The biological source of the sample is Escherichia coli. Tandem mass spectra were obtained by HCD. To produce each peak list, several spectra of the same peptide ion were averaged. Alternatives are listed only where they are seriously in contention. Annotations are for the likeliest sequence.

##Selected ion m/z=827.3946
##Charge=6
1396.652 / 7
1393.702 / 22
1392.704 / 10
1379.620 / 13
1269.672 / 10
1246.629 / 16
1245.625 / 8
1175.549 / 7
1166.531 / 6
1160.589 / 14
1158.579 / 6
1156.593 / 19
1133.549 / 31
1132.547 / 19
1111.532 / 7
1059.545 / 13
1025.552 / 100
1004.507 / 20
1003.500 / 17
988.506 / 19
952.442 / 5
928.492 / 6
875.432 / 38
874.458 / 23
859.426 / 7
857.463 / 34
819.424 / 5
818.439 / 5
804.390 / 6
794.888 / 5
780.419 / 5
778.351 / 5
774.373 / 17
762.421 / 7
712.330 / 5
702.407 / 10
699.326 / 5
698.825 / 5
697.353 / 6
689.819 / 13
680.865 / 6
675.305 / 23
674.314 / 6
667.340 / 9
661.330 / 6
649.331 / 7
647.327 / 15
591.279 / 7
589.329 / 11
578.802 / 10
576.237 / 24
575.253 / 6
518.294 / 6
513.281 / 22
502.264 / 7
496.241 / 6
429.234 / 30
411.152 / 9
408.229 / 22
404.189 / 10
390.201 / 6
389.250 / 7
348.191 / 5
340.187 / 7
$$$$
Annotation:
- 1025.552: y(9)
- 857.463: y(7)
- 429.234: y(7)++
- 513.281: y(9)++
- 1156.593: y(10)
- 647.327: y(5)
- 1379.620: b(13)-NH3
- 689.819: b(13)-H2O++
- 1269.672: y(11)
- 578.802: y(10)++
- 411.152: b(4)-NH3
- 667.340: y(18)+++
- 340.187: internal PLE
- 1175.549: y(21)-NH3++
- 1396.652: b(13)
- 928.492: y(8)
- 1166.531: b(23)-NH3++
- 699.326: b(13)++ 13C
- 698.825: b(13)++
- 794.888: b(15)-H2O++
- 952.442: b(18)-NH3++
Top hit: QSPDINQGVDRADPLEQGAGDQGLMFGYATNETDVLMPAPITYAHR
How sure: 60%